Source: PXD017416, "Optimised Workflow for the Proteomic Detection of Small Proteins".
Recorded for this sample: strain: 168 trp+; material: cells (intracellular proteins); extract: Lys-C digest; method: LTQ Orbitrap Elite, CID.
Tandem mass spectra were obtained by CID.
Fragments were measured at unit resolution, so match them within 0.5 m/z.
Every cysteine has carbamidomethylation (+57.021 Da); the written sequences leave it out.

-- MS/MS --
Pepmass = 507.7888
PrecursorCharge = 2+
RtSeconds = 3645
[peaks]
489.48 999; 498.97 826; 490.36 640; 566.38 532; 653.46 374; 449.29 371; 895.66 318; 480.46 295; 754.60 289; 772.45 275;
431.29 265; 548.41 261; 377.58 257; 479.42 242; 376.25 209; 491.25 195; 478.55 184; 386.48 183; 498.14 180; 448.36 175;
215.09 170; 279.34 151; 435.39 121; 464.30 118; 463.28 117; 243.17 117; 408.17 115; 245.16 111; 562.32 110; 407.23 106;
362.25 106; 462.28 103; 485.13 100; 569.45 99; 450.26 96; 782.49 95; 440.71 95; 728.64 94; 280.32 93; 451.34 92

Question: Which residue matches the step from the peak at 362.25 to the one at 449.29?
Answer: That is a gap of 87.04, so it matches serine (S) (residue mass 87.03).

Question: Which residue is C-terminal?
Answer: T = threonine.

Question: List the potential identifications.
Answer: EIPIISELT (99%)

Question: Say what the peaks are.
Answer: 362.25 y3, 449.29 y4, 562.32 y5, 772.45 y7, 243.17 b2, 566.38 b5, 653.46 b6, 782.49 b7, 895.66 b8, 431.29 y4-H2O, 435.39 b4-H2O, 548.41 b5-H2O, 498.97 parent-H2O++, 450.26 y4 isotope